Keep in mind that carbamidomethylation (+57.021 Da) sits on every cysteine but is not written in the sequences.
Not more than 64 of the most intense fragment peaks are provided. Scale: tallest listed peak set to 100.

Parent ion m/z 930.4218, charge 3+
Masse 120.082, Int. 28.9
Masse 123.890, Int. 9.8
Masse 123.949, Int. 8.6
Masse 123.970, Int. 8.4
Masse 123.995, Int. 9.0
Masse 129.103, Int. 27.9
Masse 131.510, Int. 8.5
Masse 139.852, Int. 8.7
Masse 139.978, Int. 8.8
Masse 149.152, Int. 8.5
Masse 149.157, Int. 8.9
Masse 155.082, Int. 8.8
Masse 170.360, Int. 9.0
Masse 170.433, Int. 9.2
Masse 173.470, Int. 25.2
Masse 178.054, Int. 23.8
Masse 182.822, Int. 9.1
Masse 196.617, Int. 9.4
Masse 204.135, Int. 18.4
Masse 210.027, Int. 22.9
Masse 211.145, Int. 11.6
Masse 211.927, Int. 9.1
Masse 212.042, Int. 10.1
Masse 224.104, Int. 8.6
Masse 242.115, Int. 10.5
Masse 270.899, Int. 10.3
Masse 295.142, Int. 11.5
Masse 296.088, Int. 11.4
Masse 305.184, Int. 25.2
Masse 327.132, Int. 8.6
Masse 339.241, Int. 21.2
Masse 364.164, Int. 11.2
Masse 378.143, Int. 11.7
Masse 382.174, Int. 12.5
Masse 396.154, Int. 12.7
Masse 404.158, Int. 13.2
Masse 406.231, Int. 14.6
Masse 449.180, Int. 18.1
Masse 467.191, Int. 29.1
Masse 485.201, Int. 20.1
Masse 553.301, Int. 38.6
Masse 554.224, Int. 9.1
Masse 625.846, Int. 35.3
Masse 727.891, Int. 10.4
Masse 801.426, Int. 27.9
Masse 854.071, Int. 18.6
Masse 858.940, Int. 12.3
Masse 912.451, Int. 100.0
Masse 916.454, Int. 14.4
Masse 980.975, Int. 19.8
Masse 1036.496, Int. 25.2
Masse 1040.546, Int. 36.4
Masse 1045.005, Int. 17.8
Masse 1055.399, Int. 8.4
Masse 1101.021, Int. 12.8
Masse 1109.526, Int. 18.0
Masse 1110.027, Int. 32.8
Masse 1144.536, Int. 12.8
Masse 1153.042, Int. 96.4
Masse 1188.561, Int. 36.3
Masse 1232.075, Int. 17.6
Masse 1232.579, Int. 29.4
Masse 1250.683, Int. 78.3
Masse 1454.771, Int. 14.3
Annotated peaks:
* 204.135 = y2 +GK
* 305.184 = y3 +T
* 406.231 = y4 +T
* 553.301 = y5 +F
* 912.451 = y8 +PFD
* 1040.546 = y9 +K
* 1250.683 = y11 +PI
* 625.846 = y11(2+)
* 1454.771 = y13 +GF
* 727.891 = y13(2+)
* 801.426 = y14(2+) +F
* 858.940 = y15(2+) +D
* 916.454 = y16(2+) +D
* 980.975 = y17(2+) +E
* 1045.005 = y18(2+) +Q
* 1109.526 = y19(2+) +E
* 1153.042 = y20(2+) +S
* 1188.561 = y21(2+) +A
* 1232.075 = y22(2+) +S
* 854.071 = y23(3+) +P
* 327.132 = b4
* 485.201 = b6 +SA
* 129.103 = y1-18
* 1036.496 = y18-17(2+)
* 1101.021 = y19-17(2+)
* 1144.536 = y20-17(2+)
* 396.154 = b5-18
* 467.191 = b6-18
* 554.224 = b7-18
* 1055.399 = b11-18
* 155.082 = int. GP
* 211.145 = int. PI
* 224.104 = int. GPS-18
* 242.115 = int. GPS
* 339.241 = int. PIK
* 120.082 = F immonium
* 1110.027 = y19(2+) iso1
* 1232.579 = y22(2+) iso1
Candidates:
1. GDGPSASEQEDDFGFPIKPFDFTTGK, confident
Modified residues: none; Chemical formula: C125H177N29O44; Calculated mass: 2788.2504 Da; Mass error: -2.5 ppm; Cleavages seen: 18 of 25; Taxon: Kuenenia stuttgartiensis; Residues whose order the peaks leave open: G1-G3, G14-F15, P16-I17, P19-D21, G25-K26

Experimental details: Source species: Candidatus Kuenenia stuttgartensis. The sample: run type: fraction series; strain: CSTR1; material: cell extract; extract: size exclusion fraction F18 (0.5 mL); fraction: F18. Proteins were cut into peptides with trypsin. Fragmentation: HCD; instrument: Orbitrap Fusion.